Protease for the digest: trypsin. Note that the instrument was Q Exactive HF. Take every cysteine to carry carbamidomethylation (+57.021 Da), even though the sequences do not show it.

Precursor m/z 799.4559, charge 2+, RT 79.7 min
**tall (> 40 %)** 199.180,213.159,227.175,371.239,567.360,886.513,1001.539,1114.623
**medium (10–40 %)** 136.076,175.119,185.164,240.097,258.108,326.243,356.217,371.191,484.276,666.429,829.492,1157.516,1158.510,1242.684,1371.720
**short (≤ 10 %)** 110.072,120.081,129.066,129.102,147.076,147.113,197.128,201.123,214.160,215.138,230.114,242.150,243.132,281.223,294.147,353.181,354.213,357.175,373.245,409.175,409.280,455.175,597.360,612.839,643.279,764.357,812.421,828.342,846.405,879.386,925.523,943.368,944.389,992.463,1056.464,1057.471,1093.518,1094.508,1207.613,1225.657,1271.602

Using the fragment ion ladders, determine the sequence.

A neutral mass of 1596.897 Da follows from the precursor at m/z 799.4559 with charge 2+.

The y-ion series, read from the C-terminus, with a start of 19.018 (water plus a proton):
y1 175.119: +156.101 = R
y3 371.239: +196.120 = a mass that would fit P + V
y5 567.360: +196.121 = a mass that would fit P + V
y6 666.429: +99.069 = V
y7 829.492: +163.063 = Y
y8 886.513: +57.021 = G
y9 1001.539: +115.026 = D
y10 1114.623: +113.084 = L/I
y11 1242.684: +128.061 = Q
y12 1371.720: +129.036 = E
Last y ion to MH+: 226.18 = maybe L/I + L/I

Beginning at a proton (1.007), read the b ions from the N-terminus:
b2 227.175: +226.168 = maybe L/I + L/I
b3 356.217: +129.042 = E
b4 484.276: +128.059 = Q
b5 597.360: +113.084 = L/I

That gives {226.168}EQLDGYV{196.121}{196.120}R; these steps do not settle the rest. Any L could be I.

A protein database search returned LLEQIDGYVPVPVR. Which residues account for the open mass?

226.168 Da is LL, whose residues add up to 226.168.
196.121 Da is PV, whose residues add up to 196.121.
196.120 Da is PV, whose residues add up to 196.121.
Calculated mass 1596.888 Da; observed 1596.897 Da.

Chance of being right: 0.90
Fragment ions: 175.119 y_1 +R; 371.239 y_3 +PV; 567.360 y_5 +PV; 666.429 y_6 +V; 829.492 y_7 +Y; 886.513 y_8 +G; 1001.539 y_9 +D; 1114.623 y_10 +I; 1242.684 y_11 +Q; 1371.720 y_12 +E; 227.175 b_2 +LL; 356.217 b_3 +E; 484.276 b_4 +Q; 597.360 b_5 +I; 354.213 y_3-NH3; 1225.657 y_11-NH3; 612.839 y_11-H2O++; 199.180 a_2; 197.128 int. VP; 215.138 int. LE-CO; 230.114 int. EQ-CO; 240.097 int. EQ-H2O; 242.150 int. QI; 243.132 int. LE; 258.108 int. EQ; 353.181 int. LEQ-H2O; 357.175 int. QID; 371.191 int. LEQ; 136.076 imm(Y)